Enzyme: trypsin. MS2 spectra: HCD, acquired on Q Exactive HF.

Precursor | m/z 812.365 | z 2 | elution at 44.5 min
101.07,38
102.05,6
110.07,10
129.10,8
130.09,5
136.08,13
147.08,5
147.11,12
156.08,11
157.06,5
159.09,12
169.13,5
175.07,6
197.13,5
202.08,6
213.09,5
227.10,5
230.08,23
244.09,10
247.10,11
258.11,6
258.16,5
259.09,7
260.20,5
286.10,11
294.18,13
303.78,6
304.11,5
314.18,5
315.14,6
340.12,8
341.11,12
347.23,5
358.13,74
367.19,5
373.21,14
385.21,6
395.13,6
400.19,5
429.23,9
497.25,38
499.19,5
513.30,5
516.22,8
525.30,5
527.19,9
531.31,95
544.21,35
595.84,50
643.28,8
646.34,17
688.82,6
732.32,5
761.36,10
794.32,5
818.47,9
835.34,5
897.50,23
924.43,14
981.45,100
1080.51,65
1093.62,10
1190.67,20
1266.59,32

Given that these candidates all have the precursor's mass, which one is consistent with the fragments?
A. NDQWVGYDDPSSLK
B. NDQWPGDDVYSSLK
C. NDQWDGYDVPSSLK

Final answer: A, NDQWVGYDDPSSLK.

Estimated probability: 99%
Assignments:
- Imm-Q, 101.07
- y1-H2O, 129.10
- y1-NH3, 130.09
- Imm-Y, 136.08
- int SS-CO, 147.08
- y1, 147.11
- int SS-H2O, 157.06
- Imm-W, 159.09
- int SS, 175.07
- a2, 202.08
- int DP, 213.09
- b2, 230.08
- int DQ, 244.09
- y2, 260.20
- int QW, 315.14
- b3-H2O, 340.12
- b3-NH3, 341.11
- y3, 347.23
- b3, 358.13
- int PSSL, 385.21
- y5-H2O, 513.30
- a4, 516.22
- b4-NH3, 527.19
- y5, 531.31
- b4, 544.21
- b5, 643.28
- y6, 646.34
- y12-H2O(2+), 688.82
- y7, 761.36
- y8, 924.43
- y9, 981.45
- y10, 1080.51
- y11, 1266.59